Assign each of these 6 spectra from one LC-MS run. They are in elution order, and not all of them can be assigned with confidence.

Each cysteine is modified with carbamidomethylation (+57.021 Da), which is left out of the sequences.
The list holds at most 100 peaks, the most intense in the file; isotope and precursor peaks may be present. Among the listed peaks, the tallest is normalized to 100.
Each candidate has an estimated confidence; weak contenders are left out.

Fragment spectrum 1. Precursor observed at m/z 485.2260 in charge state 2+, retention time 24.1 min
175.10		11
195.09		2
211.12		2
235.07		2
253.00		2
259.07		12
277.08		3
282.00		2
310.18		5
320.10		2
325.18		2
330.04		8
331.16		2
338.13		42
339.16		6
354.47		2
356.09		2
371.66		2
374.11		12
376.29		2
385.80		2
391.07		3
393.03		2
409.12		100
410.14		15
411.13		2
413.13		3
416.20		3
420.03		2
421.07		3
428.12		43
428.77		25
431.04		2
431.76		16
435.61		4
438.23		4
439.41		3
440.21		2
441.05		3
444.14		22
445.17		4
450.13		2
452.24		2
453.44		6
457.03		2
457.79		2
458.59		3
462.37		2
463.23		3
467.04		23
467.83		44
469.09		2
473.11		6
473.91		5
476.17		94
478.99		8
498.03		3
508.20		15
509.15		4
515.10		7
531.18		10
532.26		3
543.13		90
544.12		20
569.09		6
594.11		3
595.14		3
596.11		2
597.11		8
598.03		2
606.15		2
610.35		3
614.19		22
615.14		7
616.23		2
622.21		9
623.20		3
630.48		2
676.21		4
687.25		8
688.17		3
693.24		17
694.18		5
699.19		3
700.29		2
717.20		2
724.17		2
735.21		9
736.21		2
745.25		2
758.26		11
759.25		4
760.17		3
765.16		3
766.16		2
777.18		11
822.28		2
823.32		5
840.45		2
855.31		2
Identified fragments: 175.10 (y1), 338.13 (y2), 409.12 (y3), 508.20 (y4), 622.21 (y5), 693.24 (y6), 277.08 (b2), 823.32 (y7-NH3), 259.07 (b2-H2O), 330.04 (b3-H2O), 444.14 (b4-H2O), 543.13 (b5-H2O), 614.19 (b6-H2O), 777.18 (b7-H2O), 476.17 (parent-H2O++), 410.14 (y3 iso1), 445.17 (b4-H2O iso1), 509.15 (y4 iso1), 623.20 (y5 iso1), 694.18 (y6 iso1)
Candidate sequences:
1. EM[Oxidation]ANVAYR: very strong, 98%
Calculated mass: 968.4386 Da
Explained intensity: 54%
Taxon: Escherichia coli

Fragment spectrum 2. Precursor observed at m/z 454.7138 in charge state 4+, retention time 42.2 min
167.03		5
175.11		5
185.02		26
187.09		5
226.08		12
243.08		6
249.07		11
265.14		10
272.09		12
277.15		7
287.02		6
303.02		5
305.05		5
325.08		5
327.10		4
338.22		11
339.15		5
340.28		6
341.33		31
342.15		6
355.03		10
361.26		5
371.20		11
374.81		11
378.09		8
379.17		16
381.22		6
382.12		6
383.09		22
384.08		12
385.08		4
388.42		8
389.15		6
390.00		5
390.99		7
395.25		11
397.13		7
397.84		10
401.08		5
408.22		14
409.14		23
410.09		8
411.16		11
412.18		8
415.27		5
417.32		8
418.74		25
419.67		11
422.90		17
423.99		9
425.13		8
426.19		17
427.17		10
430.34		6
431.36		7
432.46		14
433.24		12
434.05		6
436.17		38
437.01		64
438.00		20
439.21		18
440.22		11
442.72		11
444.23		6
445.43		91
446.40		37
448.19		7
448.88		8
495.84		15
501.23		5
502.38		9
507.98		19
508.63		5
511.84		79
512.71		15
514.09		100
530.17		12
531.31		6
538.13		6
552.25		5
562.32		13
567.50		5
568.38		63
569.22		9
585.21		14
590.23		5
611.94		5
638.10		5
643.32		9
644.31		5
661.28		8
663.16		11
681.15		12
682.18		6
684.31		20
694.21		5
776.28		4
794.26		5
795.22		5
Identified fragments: 175.11 (y1), 272.09 (y2), 511.84 (y8++), 514.09 (y13+++), 277.15 (b2), 681.15 (b6), 794.26 (b7), 397.84 (b7++), 445.43 (b8-H2O++), 249.07 (a2), 568.38 (y9++ or y14+++), 682.18 (b6 iso1)
Candidate sequences:
1. IYDSDSILSM[Oxidation]HHEPR: strong, 90%
Calculated mass: 1814.8257 Da
Explained intensity: 29%
Taxon: Escherichia coli

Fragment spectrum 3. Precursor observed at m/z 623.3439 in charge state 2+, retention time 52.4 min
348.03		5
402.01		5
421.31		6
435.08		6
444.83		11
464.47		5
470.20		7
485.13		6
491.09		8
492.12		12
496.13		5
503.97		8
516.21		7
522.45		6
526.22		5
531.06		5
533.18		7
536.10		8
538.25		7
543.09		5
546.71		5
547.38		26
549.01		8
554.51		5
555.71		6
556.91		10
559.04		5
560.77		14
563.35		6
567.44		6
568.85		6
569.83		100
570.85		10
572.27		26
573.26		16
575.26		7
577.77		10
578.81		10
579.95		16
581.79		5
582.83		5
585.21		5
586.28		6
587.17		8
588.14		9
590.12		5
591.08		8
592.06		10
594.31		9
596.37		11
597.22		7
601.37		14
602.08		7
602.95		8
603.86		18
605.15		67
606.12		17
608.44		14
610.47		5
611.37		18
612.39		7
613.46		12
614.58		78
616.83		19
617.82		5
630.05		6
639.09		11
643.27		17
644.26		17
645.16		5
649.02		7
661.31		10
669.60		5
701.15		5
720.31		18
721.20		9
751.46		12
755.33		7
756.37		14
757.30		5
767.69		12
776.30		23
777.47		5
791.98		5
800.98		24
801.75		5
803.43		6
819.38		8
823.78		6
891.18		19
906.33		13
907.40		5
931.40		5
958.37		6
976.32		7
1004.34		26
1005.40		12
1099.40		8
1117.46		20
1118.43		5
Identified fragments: none made
Candidate sequences: none found

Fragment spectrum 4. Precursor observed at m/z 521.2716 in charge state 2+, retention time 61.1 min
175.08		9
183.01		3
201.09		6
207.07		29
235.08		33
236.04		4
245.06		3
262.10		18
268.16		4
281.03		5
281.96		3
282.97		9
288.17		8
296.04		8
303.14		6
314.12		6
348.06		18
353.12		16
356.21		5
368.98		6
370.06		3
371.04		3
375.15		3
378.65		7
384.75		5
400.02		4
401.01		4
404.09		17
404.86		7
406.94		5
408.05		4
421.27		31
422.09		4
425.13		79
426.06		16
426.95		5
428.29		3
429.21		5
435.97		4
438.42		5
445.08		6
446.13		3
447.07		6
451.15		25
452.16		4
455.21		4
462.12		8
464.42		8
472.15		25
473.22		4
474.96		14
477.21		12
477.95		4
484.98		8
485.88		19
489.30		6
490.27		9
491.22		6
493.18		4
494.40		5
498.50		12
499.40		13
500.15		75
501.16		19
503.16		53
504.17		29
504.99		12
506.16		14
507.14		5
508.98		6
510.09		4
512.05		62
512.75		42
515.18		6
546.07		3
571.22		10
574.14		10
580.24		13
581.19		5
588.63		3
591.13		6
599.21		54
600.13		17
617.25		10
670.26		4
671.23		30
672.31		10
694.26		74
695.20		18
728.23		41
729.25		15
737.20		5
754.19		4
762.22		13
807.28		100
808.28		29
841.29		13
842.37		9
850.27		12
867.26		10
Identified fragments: 175.08 (y1), 262.10 (y2), 425.13 (y3), 671.23 (y5), 728.23 (y6), 841.29 (y7), 421.27 (y7++), 201.09 (b2), 314.12 (b3), 371.04 (b4), 617.25 (b6), 867.26 (b8), 245.06 (y2-NH3), 506.16 (y4-H2O), 183.01 (b2-H2O), 296.04 (b3-H2O), 353.12 (b4-H2O), 500.15 (b5-H2O), 599.21 (b6-H2O), 762.22 (b7-H2O), 512.05 (parent-H2O++), 426.06 (y3 iso1), 501.16 (b5-H2O iso1), 600.13 (b6-H2O iso1), 672.31 (y5 iso1), 729.25 (y6 iso1), 842.37 (y7 iso1)
Candidate sequences:
1. EALGFVYSR: strong, 85%
Calculated mass: 1040.5291 Da
Explained intensity: 40%
Taxon: Escherichia coli

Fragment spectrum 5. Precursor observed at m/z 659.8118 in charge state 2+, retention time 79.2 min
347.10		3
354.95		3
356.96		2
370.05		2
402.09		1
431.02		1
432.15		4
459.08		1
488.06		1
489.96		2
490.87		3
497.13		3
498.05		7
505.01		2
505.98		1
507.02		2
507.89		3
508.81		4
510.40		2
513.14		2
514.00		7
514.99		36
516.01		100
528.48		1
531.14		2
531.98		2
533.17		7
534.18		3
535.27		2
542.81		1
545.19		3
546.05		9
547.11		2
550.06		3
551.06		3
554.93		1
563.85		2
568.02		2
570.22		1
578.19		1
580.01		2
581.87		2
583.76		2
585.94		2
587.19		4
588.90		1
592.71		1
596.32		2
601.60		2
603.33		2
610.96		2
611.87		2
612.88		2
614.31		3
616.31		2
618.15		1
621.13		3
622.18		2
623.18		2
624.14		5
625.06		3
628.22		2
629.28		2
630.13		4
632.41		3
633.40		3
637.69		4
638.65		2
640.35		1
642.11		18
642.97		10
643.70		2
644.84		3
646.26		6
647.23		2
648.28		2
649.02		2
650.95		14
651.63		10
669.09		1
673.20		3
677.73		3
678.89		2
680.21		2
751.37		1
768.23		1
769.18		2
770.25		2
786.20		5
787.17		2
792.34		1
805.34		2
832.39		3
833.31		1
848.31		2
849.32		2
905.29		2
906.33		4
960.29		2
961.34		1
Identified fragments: 347.10 (y3), 533.17 (y4), 646.26 (y5), 832.39 (y6), 673.20 (b5), 786.20 (b6), 628.22 (y5-H2O), 629.28 (y5-NH3), 650.95 (parent-H2O++), 651.63 (parent-NH3++), 534.18 (y4 iso1), 647.23 (y5 iso1), 787.17 (b6 iso1), 833.31 (y6 iso1)
Candidate sequences:
1. DNEQWLWATR: weak, 40%

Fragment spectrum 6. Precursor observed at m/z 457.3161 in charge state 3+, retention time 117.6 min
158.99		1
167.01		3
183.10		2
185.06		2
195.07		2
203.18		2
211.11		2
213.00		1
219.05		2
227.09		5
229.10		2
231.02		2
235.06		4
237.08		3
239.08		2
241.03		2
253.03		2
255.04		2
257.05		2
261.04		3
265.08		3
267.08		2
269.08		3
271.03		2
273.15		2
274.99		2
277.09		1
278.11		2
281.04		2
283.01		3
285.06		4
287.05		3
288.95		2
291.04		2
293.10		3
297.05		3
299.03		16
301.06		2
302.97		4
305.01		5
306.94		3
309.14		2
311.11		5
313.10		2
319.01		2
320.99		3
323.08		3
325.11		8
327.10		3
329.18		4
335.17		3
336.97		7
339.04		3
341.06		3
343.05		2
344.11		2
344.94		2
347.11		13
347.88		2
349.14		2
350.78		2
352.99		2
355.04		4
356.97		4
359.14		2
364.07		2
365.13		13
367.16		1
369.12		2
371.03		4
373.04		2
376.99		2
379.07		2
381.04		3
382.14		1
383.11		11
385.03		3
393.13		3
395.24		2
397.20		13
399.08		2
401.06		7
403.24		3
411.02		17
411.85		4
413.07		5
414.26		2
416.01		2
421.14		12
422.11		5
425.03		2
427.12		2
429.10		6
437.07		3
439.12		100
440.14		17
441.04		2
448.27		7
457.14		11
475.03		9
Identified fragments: none made
Candidate sequences: no peptide assigned

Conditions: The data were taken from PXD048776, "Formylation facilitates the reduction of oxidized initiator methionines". Sample organism: Escherichia coli. The study asks how formylation or acetylation of initiator methionines affects their oxidation and their enzymatic reduction by methionine sulfoxide reductases. These two runs appear to be in vitro assays of a formylated MobB N-terminal substrate reduced by MsrA or by MsrB. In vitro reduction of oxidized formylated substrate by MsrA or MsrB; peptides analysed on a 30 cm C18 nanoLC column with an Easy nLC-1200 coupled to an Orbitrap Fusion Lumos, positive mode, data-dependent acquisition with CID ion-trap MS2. Sample conditions: method: C18 nanoLC, Orbitrap Fusion Lumos, positive mode, DDA CID. The protease here was trypsin. MS2 fragmentation method: CID. Fragments were measured at unit resolution, so match them within 0.5 m/z.